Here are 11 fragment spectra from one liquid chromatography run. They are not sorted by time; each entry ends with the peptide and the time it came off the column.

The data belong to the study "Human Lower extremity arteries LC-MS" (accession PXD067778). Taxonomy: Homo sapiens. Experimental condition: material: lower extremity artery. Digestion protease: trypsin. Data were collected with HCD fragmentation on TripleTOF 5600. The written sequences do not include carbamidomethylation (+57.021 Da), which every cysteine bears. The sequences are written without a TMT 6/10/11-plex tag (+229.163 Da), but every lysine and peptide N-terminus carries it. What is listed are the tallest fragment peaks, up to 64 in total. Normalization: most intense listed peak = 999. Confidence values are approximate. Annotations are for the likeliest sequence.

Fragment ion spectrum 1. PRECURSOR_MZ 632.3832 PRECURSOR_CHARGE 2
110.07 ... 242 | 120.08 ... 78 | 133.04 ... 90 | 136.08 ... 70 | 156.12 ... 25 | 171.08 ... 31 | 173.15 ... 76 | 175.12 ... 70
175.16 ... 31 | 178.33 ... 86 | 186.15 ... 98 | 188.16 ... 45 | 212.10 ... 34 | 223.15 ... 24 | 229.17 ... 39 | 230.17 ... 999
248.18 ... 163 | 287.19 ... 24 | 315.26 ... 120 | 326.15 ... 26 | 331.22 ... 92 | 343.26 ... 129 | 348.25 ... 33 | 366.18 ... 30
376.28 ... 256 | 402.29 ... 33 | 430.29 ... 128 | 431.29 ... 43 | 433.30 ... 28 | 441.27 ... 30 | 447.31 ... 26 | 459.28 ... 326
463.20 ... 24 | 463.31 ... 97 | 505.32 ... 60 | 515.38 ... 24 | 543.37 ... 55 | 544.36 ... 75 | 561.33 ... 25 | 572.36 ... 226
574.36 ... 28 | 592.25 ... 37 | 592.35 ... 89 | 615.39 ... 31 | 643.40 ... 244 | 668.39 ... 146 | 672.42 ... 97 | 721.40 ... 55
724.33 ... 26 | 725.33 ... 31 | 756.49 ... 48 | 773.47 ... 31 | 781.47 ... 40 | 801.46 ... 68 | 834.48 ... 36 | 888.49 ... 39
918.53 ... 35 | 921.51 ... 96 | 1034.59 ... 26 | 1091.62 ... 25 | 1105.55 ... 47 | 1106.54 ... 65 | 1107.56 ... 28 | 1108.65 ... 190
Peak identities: 230.17 is tag ion, 376.28 is y1+, 343.26 is b1+, 430.29 is b2+, 315.26 is a1+, 463.31 is y2+, 672.42 is b4+, 921.51 is y6+, 592.35 is y3+, 801.46 is b5+, 721.40 is y4+, 543.37 is b3+, 888.49 is b6+, 834.48 is y5+, 773.47 is a5+, 515.38 is a3+
Peptide candidates:
1. LSLEESK - 99%
Further peaks fit a co-eluting peptide: TQIAICPNNHEVHIYEK/4 at m/z 631.84, with 459.28 is b2+, 505.32 is y2+, 572.36 is b3+, 643.40 is b4+, 668.39 is y3+, 756.49 is b5+, 781.47 is y4+, 918.53 is y5+
RT: 51.7 min

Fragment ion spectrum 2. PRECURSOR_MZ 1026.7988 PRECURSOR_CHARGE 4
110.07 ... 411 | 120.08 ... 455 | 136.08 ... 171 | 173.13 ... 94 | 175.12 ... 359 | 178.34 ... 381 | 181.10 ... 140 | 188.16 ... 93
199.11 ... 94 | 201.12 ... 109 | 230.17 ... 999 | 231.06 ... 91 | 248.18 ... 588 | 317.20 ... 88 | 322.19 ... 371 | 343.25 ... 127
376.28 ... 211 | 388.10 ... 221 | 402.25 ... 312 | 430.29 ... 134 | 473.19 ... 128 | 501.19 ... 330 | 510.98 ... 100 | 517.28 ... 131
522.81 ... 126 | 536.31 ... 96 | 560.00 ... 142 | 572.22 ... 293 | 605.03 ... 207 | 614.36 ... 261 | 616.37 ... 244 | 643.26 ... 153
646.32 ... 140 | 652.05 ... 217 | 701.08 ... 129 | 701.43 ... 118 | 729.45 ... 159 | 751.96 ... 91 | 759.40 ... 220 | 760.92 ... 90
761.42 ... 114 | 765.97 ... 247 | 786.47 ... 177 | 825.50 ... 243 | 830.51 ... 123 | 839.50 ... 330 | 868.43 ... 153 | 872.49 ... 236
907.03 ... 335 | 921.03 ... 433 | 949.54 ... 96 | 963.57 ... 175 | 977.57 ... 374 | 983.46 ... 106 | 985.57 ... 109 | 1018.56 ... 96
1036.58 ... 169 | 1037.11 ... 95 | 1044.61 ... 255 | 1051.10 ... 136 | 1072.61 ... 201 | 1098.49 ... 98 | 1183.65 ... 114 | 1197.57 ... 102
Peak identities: 230.17 is tag ion, 120.08 is imm(F), 921.03 is b9++, 977.57 is b10++, 175.12 is y1+, 839.50 is b8++, 402.25 is y3+, 614.36 is b9+++, 1044.61 is b5+, 765.97 is b7++, 872.49 is y7+, 759.40 is y6+, 652.05 is b10+++, 1072.61 is y9+, 136.08 is imm(Y), 560.00 is b8+++, 181.10 is internal PT-H2O, 646.32 is y5+, 1051.10 is b11++, 517.28 is y4+, 701.08 is b11+++, 522.81 is b5++, 985.57 is y8+, 201.12 is internal TV, 510.98 is b7+++, 173.13 is internal TV-CO, 199.11 is internal PT
Peptide candidates:
1. QKDVDKEFYLFPTVFDENESLLLEDNIR - 99%
RT: 86.4 min

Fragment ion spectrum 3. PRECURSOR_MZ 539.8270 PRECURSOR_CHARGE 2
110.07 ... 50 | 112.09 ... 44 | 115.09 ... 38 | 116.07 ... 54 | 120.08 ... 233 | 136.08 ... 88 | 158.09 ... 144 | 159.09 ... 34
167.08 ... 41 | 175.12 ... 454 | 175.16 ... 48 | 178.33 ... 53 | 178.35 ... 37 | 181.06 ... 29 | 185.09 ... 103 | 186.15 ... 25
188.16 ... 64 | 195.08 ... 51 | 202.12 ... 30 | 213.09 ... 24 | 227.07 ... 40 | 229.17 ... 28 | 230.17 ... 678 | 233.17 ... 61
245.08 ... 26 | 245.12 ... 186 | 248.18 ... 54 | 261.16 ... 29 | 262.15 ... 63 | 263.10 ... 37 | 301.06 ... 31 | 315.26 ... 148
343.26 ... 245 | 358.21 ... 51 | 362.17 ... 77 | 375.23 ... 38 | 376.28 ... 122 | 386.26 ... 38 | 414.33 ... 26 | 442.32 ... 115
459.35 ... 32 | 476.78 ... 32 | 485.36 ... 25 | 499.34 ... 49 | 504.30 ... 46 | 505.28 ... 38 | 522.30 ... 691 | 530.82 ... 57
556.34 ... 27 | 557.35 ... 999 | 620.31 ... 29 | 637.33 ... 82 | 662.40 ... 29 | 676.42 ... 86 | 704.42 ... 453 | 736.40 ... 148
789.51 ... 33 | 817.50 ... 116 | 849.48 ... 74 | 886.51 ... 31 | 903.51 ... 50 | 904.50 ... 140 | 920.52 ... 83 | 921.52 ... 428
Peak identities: 557.35 is b3+, 522.30 is y4+, 230.17 is tag ion, 175.12 is y1+, 704.42 is b4+, 343.26 is b1+, 120.08 is imm(F), 245.12 is y2-NH3+, 736.40 is y6+, 315.26 is a1+, 158.09 is y1-NH3+, 817.50 is b5+, 442.32 is b2+, 676.42 is a4+, 637.33 is y5+, 362.17 is internal VDF, 262.15 is y2+, 233.17 is internal FL-CO, 530.82 is parent-H2O++, 358.21 is y3-NH3+, 504.30 is y4-H2O+, 112.09 is imm(R-NH3), 375.23 is y3+, 505.28 is y4-NH3+, 263.10 is internal DF, 789.51 is a5+, 261.16 is internal FL, 620.31 is y5-NH3+, 414.33 is a2+
Peptide candidates:
1. LVDFLSR - 99%
RT: 71.5 min

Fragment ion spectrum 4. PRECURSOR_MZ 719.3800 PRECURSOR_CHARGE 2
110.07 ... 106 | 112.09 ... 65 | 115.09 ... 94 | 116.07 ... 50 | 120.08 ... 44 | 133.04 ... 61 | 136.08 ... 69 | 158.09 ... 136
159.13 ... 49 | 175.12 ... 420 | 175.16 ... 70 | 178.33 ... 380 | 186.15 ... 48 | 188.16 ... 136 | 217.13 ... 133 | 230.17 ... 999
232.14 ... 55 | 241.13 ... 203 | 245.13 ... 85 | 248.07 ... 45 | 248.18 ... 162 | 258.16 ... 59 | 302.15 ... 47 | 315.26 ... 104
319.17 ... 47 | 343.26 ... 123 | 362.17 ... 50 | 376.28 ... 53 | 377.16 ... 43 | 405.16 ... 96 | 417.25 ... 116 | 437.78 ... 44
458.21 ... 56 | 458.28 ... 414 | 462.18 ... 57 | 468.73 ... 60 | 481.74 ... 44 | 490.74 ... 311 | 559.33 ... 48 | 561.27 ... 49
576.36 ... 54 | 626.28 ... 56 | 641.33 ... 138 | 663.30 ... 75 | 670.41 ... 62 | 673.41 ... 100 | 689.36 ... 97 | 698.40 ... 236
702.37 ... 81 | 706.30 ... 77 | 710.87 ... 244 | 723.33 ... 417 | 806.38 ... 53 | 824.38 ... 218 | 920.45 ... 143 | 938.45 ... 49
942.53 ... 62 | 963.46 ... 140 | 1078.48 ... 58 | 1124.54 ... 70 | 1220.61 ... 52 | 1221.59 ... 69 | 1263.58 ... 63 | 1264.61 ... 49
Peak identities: 230.17 is tag ion, 175.12 is y1+, 723.33 is y6+, 458.28 is b2+, 490.74 is y8++, 710.87 is parent-NH3++, 698.40 is b4-NH3+, 963.46 is y8-NH3+, 158.09 is y1-NH3+, 343.26 is b1+, 315.26 is a1+, 405.16 is internal PFC, 706.30 is y6-NH3+, 112.09 is imm(R-NH3), 942.53 is b6-NH3+, 133.04 is imm(C(cam)), 1078.48 is y9-NH3+, 462.18 is y4-NH3+, 626.28 is y5+, 232.14 is y2+, 362.17 is y6++, 559.33 is b3+, 319.17 is y3+, 120.08 is imm(F), 481.74 is y8-H2O++
Peptide candidates:
1. LDTRPFCSGR - 99%
RT: 43.2 min

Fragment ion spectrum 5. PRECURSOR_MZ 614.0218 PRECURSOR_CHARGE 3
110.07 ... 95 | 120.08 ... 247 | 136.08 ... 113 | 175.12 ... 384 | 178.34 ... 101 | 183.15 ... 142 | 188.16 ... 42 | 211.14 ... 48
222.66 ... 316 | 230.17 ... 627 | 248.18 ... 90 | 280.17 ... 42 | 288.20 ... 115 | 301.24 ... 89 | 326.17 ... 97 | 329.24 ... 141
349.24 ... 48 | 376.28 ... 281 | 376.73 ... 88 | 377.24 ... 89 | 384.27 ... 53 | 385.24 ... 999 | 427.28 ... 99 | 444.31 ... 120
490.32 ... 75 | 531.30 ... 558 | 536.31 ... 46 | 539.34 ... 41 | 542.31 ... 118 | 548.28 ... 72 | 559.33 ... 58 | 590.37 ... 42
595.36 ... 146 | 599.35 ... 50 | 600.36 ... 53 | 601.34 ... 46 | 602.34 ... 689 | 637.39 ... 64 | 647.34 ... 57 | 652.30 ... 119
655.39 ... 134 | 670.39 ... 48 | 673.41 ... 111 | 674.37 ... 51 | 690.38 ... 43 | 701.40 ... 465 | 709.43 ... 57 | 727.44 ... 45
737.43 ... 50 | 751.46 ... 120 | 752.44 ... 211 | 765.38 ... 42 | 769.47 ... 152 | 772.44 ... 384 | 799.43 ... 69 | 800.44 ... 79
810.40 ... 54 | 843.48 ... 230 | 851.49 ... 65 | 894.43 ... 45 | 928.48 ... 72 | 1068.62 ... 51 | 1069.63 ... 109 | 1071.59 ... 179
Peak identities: 385.24 is y6++, 602.34 is b4+, 230.17 is tag ion, 531.30 is b3+, 701.40 is b5+, 772.44 is b6+, 175.12 is y1+, 222.66 is y3++, 843.48 is b7+, 752.44 is y6-NH3+, 1071.59 is b9+, 769.47 is y6+, 595.36 is internal PLDLR, 183.15 is internal PL-CO, 329.24 is b1+, 655.39 is y12++, 751.46 is y6-H2O+, 444.31 is y3+, 542.31 is y4-NH3+, 673.41 is a5+, 427.28 is y3-NH3+, 326.17 is internal LDP, 301.24 is a1+, 376.73 is y6-NH3++, 559.33 is y4+, 1068.62 is y9+, 211.14 is internal PL, 280.17 is y4++
Peptide candidates:
1. VSDAVAALDPLDLRR - 99%
RT: 72.7 min

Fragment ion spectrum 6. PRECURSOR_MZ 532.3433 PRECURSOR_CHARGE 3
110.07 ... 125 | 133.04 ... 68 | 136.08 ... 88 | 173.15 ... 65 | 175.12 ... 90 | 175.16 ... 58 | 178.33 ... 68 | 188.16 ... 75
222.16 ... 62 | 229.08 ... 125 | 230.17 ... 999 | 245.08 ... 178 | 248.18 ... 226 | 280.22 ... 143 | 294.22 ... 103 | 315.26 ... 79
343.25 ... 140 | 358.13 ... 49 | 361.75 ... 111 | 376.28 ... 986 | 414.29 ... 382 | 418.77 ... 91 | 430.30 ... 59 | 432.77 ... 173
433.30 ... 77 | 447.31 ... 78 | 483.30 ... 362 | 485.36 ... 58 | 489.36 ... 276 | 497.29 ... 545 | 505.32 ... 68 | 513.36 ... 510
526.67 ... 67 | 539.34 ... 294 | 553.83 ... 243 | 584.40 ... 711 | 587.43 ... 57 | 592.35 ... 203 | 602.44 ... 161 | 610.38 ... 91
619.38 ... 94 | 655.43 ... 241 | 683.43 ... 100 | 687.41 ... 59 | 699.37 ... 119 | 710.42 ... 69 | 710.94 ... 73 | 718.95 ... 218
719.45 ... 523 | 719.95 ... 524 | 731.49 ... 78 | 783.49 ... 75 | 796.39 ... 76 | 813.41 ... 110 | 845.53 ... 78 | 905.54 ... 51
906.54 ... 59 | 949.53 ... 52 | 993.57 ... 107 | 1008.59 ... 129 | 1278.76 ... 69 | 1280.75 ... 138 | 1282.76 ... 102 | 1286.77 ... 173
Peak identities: 230.17 is tag ion, 376.28 is y1+, 497.29 is b4++, 489.36 is y2+, 553.83 is b5++, 432.77 is b3++, 602.44 is y3+, 1008.59 is y6+, 993.57 is b4+, 294.22 is b1++, 610.38 is b6++, 136.08 is imm(Y), 731.49 is y4+, 845.53 is y5+, 526.67 is parent-NH3+++, 587.43 is b1+
Peptide candidates:
1. KYNELLK - 99%
RT: 50.2 min

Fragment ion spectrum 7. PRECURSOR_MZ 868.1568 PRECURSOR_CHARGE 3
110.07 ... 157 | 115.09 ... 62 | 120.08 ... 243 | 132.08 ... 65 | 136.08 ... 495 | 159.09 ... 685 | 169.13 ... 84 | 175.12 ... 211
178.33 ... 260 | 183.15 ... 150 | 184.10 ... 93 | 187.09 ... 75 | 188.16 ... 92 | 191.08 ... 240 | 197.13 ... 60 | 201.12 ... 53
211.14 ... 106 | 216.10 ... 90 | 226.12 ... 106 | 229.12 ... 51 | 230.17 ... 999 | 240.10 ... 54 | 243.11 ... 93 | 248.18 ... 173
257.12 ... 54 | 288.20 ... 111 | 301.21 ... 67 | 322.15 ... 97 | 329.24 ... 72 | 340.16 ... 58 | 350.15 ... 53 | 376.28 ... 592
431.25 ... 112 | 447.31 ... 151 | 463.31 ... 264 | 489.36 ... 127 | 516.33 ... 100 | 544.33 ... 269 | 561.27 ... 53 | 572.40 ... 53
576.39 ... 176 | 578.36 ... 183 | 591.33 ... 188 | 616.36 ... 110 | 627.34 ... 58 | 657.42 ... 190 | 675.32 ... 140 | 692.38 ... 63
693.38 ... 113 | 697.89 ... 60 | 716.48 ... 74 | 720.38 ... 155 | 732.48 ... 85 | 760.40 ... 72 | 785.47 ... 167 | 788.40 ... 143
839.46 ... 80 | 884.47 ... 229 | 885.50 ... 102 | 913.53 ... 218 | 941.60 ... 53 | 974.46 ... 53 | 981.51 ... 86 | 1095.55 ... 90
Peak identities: 230.17 is tag ion, 159.09 is imm(W), 376.28 is y1+, 544.33 is b3+, 463.31 is y2+, 913.53 is b6+, 657.42 is b4+, 576.39 is y3+, 785.47 is b5+, 431.25 is b2+, 516.33 is a3+, 732.48 is y5+
Peptide candidates:
1. SNLIQQWLSQQSDLGVISK - 99%
RT: 88.1 min

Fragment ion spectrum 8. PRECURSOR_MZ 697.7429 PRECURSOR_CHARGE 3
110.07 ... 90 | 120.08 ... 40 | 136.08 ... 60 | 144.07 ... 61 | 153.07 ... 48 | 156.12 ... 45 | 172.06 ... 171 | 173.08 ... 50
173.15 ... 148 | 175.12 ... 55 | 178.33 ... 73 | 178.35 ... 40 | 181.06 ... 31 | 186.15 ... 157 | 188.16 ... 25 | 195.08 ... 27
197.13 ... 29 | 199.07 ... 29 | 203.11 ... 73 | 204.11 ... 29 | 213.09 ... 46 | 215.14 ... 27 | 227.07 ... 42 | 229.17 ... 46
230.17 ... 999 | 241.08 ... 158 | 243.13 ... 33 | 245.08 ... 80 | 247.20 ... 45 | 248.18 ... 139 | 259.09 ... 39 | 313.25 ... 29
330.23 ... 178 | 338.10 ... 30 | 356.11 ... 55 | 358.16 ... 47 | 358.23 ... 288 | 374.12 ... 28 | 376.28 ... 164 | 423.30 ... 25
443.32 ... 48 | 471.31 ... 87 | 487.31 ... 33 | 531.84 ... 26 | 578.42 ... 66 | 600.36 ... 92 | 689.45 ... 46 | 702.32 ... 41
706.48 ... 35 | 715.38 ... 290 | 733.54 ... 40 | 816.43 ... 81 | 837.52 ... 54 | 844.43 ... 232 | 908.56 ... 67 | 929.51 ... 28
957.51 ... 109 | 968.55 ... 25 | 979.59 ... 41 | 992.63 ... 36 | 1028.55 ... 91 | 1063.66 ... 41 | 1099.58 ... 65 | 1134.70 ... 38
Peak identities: 230.17 is tag ion, 715.38 is b4+, 358.23 is b1+, 844.43 is b5+, 330.23 is a1+, 376.28 is y1+, 957.51 is b6+, 600.36 is b3+, 1028.55 is b7+, 471.31 is b2+, 816.43 is a5+, 1099.58 is b8+, 356.11 is internal EDE-H2O, 443.32 is a2+, 358.16 is internal LED, 1063.66 is y5+, 733.54 is y2+, 1134.70 is y6+, 992.63 is y4+, 374.12 is internal EDE, 929.51 is a6+
Peptide candidates:
1. QLEDELAAMQKK - 99%
RT: 64.8 min

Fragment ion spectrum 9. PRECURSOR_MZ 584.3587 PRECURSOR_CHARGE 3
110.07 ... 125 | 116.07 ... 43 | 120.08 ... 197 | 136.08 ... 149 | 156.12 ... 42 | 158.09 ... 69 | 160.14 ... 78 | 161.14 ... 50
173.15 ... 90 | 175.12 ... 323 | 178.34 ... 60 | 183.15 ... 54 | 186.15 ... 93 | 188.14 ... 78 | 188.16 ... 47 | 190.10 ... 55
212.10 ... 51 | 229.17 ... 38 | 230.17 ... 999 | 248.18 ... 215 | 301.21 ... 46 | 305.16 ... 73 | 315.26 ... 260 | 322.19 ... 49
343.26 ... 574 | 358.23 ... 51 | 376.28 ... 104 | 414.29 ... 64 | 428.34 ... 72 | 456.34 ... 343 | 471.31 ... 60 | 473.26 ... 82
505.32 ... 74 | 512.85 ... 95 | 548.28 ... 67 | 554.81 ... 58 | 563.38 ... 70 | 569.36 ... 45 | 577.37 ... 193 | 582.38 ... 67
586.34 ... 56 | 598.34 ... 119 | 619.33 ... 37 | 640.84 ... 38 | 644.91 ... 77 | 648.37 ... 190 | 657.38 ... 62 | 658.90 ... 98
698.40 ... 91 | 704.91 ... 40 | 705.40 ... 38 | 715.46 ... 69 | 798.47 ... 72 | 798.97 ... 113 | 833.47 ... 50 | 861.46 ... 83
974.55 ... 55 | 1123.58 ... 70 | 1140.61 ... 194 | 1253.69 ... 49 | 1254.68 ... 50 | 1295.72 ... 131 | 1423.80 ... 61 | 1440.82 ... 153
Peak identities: 230.17 is tag ion, 343.26 is b1+, 456.34 is b2+, 175.12 is y1+, 315.26 is a1+, 120.08 is imm(F), 577.37 is b6++, 648.37 is y8++, 136.08 is imm(Y), 598.34 is y4+, 658.90 is b7++, 512.85 is b5++, 698.40 is internal PNKE, 861.46 is internal PNKEY, 305.16 is y2-NH3+, 428.34 is a2+, 158.09 is y1-NH3+, 974.55 is internal PNKEYI, 212.10 is internal PN, 322.19 is y2+, 569.36 is internal PNK, 704.91 is y9++
Peptide candidates:
1. LIPNKEYIFR - 99%
RT: 64.9 min

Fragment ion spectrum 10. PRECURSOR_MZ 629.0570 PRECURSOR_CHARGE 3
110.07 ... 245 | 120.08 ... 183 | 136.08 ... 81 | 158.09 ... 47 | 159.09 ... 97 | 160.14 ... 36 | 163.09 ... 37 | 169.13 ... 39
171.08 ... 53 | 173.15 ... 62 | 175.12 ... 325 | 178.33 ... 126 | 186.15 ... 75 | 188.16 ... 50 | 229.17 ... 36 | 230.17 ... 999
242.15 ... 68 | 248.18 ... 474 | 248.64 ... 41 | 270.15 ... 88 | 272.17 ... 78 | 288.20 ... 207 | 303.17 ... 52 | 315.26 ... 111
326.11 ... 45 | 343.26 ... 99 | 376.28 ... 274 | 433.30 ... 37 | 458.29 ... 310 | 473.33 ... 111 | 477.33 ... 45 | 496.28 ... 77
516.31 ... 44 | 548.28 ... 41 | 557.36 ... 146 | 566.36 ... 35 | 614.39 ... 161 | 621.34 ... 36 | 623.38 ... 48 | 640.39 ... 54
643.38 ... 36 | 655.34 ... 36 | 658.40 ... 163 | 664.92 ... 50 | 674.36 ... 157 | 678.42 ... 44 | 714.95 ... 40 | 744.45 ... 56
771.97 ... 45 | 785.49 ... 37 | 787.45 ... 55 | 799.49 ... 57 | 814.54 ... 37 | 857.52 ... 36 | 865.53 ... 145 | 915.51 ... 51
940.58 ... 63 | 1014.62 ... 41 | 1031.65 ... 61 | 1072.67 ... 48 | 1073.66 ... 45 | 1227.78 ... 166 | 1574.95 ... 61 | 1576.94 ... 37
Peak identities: 230.17 is tag ion, 175.12 is y1+, 458.29 is b2+, 288.20 is y2+, 1227.78 is y9+, 658.40 is b4+, 614.39 is y9++, 557.36 is b3+, 315.26 is a1+, 343.26 is b1+, 1031.65 is y7+, 799.49 is b11++, 640.39 is b4-H2O+, 664.92 is y10++, 623.38 is parent-NH3+++, 158.09 is y1-NH3+, 771.97 is y12++, 678.42 is b9++, 1014.62 is y7-NH3+
Peptide candidates:
1. IDVTPVGSKLEIR - 99%
RT: 62.8 min

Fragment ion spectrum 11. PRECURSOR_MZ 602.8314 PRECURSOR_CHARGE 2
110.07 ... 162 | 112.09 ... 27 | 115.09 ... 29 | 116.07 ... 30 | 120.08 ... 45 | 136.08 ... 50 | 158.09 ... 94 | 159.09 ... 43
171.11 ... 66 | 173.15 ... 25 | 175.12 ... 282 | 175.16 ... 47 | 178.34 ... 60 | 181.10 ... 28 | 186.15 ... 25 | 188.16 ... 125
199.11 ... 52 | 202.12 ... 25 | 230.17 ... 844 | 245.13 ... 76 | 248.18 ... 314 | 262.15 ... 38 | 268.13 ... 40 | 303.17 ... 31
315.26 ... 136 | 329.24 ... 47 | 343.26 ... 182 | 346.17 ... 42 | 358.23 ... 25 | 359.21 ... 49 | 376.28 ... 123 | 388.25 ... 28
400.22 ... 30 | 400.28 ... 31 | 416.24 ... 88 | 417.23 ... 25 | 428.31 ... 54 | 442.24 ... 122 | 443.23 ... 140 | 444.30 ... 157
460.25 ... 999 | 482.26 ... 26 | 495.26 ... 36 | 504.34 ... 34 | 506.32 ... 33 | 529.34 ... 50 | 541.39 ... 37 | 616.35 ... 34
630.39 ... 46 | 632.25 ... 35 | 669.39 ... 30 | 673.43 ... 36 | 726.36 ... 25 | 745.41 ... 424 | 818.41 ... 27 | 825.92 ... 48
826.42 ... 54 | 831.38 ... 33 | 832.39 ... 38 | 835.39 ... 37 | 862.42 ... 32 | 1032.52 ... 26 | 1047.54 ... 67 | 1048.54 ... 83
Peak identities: 460.25 is y4+, 230.17 is tag ion, 745.41 is b4+, 175.12 is y1+, 343.26 is b1+, 444.30 is b2+, 443.23 is y4-NH3+, 315.26 is a1+, 442.24 is y4-H2O+, 158.09 is y1-NH3+, 245.13 is y2-NH3+, 171.11 is internal PT-CO, 199.11 is internal PT, 630.39 is b3+, 159.09 is imm(W), 346.17 is y3-NH3+, 262.15 is y2+, 862.42 is y7+, 181.10 is internal PT-H2O, 112.09 is imm(R-NH3)
Peptide candidates:
1. LTWDPTSR - 99%
RT: 58.7 min